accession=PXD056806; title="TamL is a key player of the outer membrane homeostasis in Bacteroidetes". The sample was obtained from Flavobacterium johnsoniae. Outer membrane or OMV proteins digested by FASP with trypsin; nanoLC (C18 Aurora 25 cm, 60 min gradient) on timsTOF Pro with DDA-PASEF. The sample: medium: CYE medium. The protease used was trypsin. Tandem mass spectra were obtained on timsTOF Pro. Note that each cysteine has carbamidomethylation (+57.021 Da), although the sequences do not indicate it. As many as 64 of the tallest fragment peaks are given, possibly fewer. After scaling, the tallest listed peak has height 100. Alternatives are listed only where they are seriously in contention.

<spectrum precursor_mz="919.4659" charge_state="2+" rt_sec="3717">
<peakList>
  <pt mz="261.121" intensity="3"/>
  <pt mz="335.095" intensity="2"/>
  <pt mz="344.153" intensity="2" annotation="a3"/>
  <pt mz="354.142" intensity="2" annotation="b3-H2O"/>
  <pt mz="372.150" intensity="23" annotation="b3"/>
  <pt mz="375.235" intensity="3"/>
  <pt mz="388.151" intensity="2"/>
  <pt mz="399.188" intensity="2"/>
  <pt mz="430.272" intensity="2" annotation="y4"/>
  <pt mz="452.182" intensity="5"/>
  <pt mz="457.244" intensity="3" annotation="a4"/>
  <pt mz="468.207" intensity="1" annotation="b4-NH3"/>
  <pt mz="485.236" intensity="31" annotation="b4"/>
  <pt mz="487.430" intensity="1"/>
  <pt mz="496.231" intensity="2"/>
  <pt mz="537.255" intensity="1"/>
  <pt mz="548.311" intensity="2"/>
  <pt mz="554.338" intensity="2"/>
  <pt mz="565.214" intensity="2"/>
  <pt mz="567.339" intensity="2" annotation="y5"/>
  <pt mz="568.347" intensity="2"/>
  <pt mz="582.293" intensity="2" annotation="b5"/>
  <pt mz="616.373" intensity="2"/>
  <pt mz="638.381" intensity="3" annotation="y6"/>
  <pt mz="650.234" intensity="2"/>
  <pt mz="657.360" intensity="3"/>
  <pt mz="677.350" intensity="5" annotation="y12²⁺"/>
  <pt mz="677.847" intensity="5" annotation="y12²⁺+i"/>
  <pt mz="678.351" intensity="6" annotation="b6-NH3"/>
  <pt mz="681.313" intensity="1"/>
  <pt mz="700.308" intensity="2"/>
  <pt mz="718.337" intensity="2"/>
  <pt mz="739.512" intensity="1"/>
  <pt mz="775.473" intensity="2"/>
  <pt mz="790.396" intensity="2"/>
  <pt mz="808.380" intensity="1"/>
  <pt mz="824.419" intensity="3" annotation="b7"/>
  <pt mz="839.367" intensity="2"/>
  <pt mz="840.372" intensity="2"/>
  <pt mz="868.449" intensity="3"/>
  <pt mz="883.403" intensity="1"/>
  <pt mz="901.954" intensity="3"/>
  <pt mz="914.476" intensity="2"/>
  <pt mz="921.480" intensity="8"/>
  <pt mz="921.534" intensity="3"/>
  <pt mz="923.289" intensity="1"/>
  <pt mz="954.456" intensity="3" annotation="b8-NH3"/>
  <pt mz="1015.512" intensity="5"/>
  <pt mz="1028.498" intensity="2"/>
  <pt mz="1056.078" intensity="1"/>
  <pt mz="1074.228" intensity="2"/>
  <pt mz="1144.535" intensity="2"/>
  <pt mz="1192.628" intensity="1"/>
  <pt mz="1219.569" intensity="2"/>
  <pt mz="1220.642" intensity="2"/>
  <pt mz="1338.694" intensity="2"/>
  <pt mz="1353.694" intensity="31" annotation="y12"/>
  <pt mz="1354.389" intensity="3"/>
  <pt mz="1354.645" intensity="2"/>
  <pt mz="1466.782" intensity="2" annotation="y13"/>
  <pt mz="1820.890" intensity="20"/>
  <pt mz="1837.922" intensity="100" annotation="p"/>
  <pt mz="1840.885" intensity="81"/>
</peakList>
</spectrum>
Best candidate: NEQLPIEFNDAHAALR, probability 0.90
Modifications: none
Chemical formula: C80H124N24O26
Monoisotopic mass: 1836.9119 Da
Matched intensity: 53%
Protein match: Uncharacterized protein (SAMN05444388_11124, A0A1M5T826)
Organism: Flavobacterium johnsoniae
Order not shown by the fragments: N1-Q3, I6-E7, F8-D10, A13-R16